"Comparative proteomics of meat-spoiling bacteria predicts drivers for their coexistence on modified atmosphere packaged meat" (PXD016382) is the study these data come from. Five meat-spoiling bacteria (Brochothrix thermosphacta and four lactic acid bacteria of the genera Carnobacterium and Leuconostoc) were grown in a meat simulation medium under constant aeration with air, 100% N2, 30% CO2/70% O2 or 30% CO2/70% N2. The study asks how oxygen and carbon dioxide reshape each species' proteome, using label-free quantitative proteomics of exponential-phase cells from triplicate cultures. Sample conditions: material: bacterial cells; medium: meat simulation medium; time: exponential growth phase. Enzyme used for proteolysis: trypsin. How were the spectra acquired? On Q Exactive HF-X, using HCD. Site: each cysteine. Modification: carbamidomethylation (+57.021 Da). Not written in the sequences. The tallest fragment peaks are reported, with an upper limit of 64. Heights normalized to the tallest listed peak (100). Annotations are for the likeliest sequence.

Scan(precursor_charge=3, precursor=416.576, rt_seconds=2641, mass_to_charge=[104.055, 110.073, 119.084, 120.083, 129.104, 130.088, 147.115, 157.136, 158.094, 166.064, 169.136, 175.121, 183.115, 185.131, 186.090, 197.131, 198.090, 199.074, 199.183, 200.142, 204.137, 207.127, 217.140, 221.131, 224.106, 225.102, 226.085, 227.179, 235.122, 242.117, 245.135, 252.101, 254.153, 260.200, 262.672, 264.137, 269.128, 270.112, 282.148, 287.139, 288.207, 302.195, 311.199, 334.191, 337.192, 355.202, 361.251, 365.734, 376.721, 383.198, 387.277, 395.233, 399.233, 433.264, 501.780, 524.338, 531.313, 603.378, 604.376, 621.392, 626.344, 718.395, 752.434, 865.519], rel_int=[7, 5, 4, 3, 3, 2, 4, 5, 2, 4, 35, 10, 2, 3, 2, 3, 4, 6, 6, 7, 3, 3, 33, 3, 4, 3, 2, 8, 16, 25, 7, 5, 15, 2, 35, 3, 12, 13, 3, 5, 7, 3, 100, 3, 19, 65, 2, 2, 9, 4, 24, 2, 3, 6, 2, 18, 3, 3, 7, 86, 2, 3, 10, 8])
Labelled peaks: 175.121 -> y1, 288.207 -> y2, 387.277 -> y3, 524.338 -> y4, 262.672 -> y4^2+, 621.392 -> y5, 311.199 -> y5^2+, 752.434 -> y6, 376.721 -> y6^2+, 865.519 -> y7, 433.264 -> y7^2+, 199.074 -> b2, 270.112 -> b3, 383.198 -> b4, 158.094 -> y1-NH3, 252.101 -> b3-H2O, 242.117 -> a3, 355.202 -> a4, 157.136 -> AI-CO internal, 185.131 -> AI internal, 199.183 -> IL-CO internal, 207.127 -> PH-CO internal, 217.140 -> LM-CO internal, 227.179 -> IL internal, 235.122 -> PH internal, 245.135 -> LM internal, 282.148 -> N[-17.0265]AI internal, 334.191 -> PHV internal, 395.233 -> N[-17.0265]AIL internal, 104.055 -> imm M, 110.073 -> imm H
Potential peptides: {"TN[-17.0265]AILMPHVIR": "65%"}
Measured neutral mass: 1246.706 Da